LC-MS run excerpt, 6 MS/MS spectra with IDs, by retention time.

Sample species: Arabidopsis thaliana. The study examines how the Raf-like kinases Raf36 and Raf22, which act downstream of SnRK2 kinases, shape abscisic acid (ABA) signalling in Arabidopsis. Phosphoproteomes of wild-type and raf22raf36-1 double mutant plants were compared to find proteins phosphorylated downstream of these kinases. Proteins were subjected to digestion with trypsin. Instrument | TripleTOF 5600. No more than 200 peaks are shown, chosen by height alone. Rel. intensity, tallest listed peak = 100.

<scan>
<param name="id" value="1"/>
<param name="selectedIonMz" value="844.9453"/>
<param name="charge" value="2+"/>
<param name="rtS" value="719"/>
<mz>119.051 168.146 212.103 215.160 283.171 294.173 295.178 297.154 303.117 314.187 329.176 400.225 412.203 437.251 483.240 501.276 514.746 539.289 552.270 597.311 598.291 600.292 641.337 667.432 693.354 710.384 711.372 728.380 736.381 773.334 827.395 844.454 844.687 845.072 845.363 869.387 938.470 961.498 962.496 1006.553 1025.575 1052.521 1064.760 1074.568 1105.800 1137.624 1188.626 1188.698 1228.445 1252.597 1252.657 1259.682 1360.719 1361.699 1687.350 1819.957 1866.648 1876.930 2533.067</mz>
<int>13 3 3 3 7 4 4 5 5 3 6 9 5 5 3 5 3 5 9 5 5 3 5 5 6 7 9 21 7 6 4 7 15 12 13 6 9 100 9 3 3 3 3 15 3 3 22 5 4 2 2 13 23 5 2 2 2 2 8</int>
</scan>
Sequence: AGTVTANIPQAIEEFK
Conf.: probable, 90%
Also possible: -
Calculated mass: 1687.8781 Da
Labelled peaks: 212.103 = b(3)-H2O; 297.154 = internal-PQA; 329.176 = b(4); 501.276 = b(6); 552.270 = y(4); 597.311 = b(7)-H2O; 598.291 = b(7)-NH3; 710.384 = b(8)-H2O; 711.372 = b(8)-NH3; 728.380 = b(8); 736.381 = y(6); 961.498 = y(8); 962.496 = y(8) iso1; 1074.568 = y(9); 1137.624 = b(12); 1188.626 = y(10); 1259.682 = y(11); 1360.719 = y(12)

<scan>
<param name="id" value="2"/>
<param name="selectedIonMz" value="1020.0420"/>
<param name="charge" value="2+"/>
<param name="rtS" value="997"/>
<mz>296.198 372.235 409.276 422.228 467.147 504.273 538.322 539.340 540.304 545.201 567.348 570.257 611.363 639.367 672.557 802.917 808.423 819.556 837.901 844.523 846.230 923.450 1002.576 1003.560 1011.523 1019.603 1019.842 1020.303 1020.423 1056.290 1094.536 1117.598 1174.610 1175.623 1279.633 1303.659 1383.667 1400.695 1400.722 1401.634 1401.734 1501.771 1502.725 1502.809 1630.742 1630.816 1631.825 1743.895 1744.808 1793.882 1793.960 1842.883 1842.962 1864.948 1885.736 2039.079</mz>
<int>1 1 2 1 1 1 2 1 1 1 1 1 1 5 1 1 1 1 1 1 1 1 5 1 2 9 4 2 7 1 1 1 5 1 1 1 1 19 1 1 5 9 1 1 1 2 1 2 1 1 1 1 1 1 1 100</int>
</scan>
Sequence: VPVLETPEGPIFESNAIAR
Conf.: probable, 90%
Also possible: -
Calculated mass: 2038.0735 Da
Labelled peaks: 296.198 = b(3); 409.276 = b(4); 538.322 = b(5); 639.367 = b(6); 1011.523 = parent-NH3²⁺; 1117.598 = y(10); 1174.610 = y(11); 1175.623 = y(11) iso1; 1303.659 = y(12); 1383.667 = y(13)-NH3; 1400.722 = y(13); 1501.771 = y(14); 1630.816 = y(15); 1631.825 = y(15) iso1; 1743.895 = y(16); 1793.960 = b(17); 1842.962 = y(17); 1864.948 = b(18); 2039.079 = parent

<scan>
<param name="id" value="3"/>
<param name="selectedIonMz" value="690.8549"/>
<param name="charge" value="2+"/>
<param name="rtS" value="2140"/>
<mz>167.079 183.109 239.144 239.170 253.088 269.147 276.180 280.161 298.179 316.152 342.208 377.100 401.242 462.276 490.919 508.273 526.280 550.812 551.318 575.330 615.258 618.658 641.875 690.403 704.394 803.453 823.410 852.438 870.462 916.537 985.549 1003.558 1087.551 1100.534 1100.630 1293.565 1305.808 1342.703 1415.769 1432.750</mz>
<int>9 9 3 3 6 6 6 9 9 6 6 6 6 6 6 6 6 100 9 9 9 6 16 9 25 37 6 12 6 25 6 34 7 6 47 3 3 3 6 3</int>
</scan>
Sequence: S(ph)IPSIVELDSLK
Conf.: confident, 99%
Also possible: -
Calculated mass: 1379.6949 Da
Labelled peaks: 280.161 = b(3)-H3PO4; 298.179 = internal-IPS; 316.152 = internal-LDS; 550.812 = y(10)²⁺; 551.318 = y(10)²⁺ iso1; 575.330 = y(5); 641.875 = parent-H3PO4²⁺; 704.394 = y(6); 803.453 = y(7); 916.537 = y(8); 985.549 = y(9)-H2O; 1003.558 = y(9); 1100.630 = y(10)

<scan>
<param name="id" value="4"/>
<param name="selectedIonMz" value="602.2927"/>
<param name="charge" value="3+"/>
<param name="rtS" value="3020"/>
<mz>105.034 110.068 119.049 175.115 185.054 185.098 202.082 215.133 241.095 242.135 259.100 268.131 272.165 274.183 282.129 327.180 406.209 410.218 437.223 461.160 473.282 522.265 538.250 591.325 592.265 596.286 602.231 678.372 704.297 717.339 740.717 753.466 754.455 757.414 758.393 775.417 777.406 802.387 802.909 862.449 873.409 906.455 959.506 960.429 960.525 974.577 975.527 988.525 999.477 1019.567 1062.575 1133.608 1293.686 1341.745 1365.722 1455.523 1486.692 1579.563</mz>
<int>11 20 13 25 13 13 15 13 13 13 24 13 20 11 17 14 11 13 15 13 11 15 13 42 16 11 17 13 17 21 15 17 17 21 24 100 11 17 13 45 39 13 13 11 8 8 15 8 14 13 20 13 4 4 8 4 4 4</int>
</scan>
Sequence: SNGLTTASLSPSPS(ph)LHR
Conf.: probable, 90%
Also possible: SNGLTTASLSPS(ph)PSLHR [unlikely, 5%]
Calculated mass: 1803.8516 Da
Labelled peaks (best match): 185.054 = b(2)-NH3; 202.082 = b(2); 241.095 = b(3)-H2O; 259.100 = b(3); 591.325 = y(5)-H3PO4; 592.265 = y(4); 596.286 = parent-H2O³⁺; 678.372 = y(6)-H3PO4; 717.339 = y(13)²⁺; 775.417 = y(7)-H3PO4; 802.387 = y(15)²⁺; 862.449 = y(8)-H3PO4; 873.409 = y(7); 960.429 = y(8); 975.527 = y(9)-H3PO4; 1062.575 = y(10)-H3PO4; 1133.608 = y(11)-H3PO4

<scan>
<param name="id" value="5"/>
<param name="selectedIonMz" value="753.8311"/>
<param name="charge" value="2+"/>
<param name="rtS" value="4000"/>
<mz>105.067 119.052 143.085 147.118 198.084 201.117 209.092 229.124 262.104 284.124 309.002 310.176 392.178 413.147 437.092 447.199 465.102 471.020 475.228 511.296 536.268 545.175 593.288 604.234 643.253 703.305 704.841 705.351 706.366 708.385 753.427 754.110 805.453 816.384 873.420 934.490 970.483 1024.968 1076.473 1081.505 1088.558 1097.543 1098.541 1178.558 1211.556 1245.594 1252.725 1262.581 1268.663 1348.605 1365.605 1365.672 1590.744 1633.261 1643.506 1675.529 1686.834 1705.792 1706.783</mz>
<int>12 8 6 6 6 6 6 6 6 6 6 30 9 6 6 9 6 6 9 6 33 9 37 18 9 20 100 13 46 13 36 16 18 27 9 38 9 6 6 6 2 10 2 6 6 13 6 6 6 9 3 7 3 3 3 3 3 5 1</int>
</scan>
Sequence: AS(ph)GNYEVLGPEYK
Conf.: confident, 99%
Also possible: -
Calculated mass: 1505.6439 Da
Labelled peaks: 198.084 = b(3)-H3PO4; 284.124 = internal-GPE; 310.176 = y(2); 392.178 = internal-YEV; 536.268 = y(4); 593.288 = y(5); 604.234 = b(6)-H3PO4; 703.305 = b(7)-H3PO4; 704.841 = parent-H3PO4²⁺; 706.366 = y(6); 805.453 = y(7); 816.384 = b(8)-H3PO4; 873.420 = b(9)-H3PO4; 934.490 = y(8); 1097.543 = y(9); 1098.541 = y(9) iso1; 1262.581 = b(12)-H3PO4

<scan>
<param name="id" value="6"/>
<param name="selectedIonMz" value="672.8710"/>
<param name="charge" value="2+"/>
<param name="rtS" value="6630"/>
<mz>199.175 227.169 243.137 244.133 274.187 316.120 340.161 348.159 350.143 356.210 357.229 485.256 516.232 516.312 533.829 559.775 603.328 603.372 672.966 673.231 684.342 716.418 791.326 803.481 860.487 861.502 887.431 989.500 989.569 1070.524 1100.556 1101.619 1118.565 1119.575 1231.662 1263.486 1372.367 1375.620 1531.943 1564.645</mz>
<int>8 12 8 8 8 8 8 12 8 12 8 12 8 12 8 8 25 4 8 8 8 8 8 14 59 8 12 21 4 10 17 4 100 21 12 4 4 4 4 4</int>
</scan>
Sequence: ILEEGSLSELVR
Conf.: confident, 99%
Also possible: -
Calculated mass: 1343.7296 Da
Labelled peaks: 274.187 = y(2); 356.210 = b(3); 485.256 = b(4); 516.312 = y(4); 559.775 = y(10)²⁺; 716.418 = y(6); 860.487 = y(8); 1100.556 = y(10)-H2O; 1118.565 = y(10); 1119.575 = y(10) iso1; 1231.662 = y(11)